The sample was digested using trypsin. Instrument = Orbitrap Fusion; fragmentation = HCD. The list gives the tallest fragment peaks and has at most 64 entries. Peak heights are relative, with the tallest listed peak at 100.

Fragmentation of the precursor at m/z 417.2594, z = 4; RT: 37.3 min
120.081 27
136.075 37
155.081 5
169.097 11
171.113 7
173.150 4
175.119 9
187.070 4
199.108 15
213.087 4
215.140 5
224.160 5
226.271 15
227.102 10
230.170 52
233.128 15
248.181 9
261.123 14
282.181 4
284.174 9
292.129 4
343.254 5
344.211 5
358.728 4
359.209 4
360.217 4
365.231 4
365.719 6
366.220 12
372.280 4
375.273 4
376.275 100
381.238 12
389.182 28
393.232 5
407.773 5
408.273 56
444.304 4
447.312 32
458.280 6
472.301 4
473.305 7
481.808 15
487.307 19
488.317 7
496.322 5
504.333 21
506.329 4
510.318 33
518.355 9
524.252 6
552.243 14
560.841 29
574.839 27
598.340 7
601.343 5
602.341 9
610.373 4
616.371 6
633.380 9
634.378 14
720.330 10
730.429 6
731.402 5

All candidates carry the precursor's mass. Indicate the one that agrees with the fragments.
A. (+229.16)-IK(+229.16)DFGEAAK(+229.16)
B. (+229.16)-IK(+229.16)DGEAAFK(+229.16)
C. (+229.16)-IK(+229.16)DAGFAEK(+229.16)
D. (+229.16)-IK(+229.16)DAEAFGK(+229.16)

Answer: A ((+229.16)-IK(+229.16)DFGEAAK(+229.16)). Count of matched b and y ions: 9 for A, 3 for B, 4 for C and 3 for D.

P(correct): 99%
Peak assignments: imm F (120.081); y2^2 (224.160); intact tag (230.170); b1 (343.254); y1 (376.275); b3^2 (408.273); y2 (447.312); b4^2 (481.808); b5^2 (510.318); y3 (518.355); b6^2 (574.839)